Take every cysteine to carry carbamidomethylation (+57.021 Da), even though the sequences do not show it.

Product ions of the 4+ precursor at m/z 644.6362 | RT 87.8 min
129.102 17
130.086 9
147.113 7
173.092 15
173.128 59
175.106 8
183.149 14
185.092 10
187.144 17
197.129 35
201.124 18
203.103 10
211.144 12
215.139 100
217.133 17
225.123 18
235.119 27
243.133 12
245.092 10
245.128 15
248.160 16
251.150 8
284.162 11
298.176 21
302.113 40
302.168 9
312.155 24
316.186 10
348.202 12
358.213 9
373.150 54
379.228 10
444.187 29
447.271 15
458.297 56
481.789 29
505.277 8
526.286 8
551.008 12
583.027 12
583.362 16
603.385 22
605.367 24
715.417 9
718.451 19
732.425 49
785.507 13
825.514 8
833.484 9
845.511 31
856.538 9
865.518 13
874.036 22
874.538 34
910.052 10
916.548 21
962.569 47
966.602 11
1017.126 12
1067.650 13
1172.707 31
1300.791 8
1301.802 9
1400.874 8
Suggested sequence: ELSLTTLAPHLVKPLPFLFPLTK
Posterior probability: 0.99
Modified residues: none | Elemental formula: C126H203N27O30 | Calculated monoisotopic mass: 2574.5189 Da | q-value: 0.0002 | From protein: Glycerol-3-phosphate dehydrogenase 2 (glpD2, P9WN79) | Protein positions: 104-126 | Species: Mycobacterium tuberculosis | Measured neutral mass: 2574.516 Da
Fragment assignments: a2+ 215.139 | y4+ 458.297 | y8+ 962.569 | y15++ M+1 874.538 | y10+ 1172.707 | y8++ 481.789 | b3-H2O+ 312.155 | y5+ 605.367 | y15++ 874.036 | internal-LTT-H2O 298.176 | y6+ 718.451 | b2-H2O+ 225.123 | y1-H2O+ 129.102 | y15+++ M+1 583.362 | y2+ 248.160 | internal-PHLV 447.271 | y7+ 865.518 | y15+++ 583.027 | b2+ 243.133 | internal-PHL 348.202 | internal-LTT 316.186 | internal-PLPFLF 715.417 | y1-NH3+ 130.086 | internal-LPF 358.213 | y11+ M+1 1301.802 | a3+ 302.168 | b5-H2O+ 526.286 | y14++ 825.514 | y11+ 1300.791 | internal-PFLF 505.277 | y1+ 147.113

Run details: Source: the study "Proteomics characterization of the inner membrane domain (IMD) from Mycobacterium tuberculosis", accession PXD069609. The sample derives from Mycobacterium tuberculosis TBR27. Conditions of this sample: material: inner membrane domain fraction; medium: Middlebrook 7H9 with OADC. Proteins were subjected to digestion with trypsin. Run on Q Exactive.